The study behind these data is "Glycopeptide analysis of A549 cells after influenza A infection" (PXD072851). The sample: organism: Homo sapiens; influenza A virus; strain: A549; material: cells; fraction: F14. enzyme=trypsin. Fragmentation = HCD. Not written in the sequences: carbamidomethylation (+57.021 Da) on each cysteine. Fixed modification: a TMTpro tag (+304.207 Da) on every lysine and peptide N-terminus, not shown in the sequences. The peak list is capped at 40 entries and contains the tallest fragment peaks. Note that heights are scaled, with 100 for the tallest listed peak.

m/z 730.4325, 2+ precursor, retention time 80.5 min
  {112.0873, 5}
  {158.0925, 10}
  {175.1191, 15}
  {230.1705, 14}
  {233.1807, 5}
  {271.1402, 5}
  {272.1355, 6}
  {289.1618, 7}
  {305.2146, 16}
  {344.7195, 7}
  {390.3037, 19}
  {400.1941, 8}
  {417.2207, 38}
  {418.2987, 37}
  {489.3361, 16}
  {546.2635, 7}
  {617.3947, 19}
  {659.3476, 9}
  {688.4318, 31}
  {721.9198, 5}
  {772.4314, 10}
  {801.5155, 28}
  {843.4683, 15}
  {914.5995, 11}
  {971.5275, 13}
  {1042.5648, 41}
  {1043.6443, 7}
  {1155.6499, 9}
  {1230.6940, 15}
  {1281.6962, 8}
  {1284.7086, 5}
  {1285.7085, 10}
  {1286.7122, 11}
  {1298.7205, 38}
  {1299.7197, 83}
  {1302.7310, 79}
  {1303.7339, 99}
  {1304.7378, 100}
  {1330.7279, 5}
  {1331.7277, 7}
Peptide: LAQALLEQGGR
Confidence in the match: 99%
Molecular formula: C57[13C]7H111N17[15N]2O19; Error: +1.7 ppm; Matched intensity: 43%; Bonds covered: 9 of 10; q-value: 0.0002; Protein match: Ankyrin repeat and LEM domain-containing protein 2 (ANKLE2, Q86XL3); Residues: 106-116; Protein's organism: Homo sapiens; Observed mass: 1458.850 Da
Marked peaks: R-NH3 immonium (112.0873), y1-NH3 (158.0925), y1 (175.1191), AQA internal (271.1402), y3-NH3 (272.1355), y3 (289.1618), intact tag (305.2146), a1 (390.3037), y4-NH3 (400.1941), y4 (417.2207), b1 (418.2987), b2 (489.3361), y5 (546.2635), b3 (617.3947), y6 (659.3476), b4 (688.4318), precursor-NH3++ (721.9198), y7 (772.4314), b5 (801.5155), y8 (843.4683), b6 (914.5995), y9 (971.5275), y10 (1042.5648), b7 (1043.6443)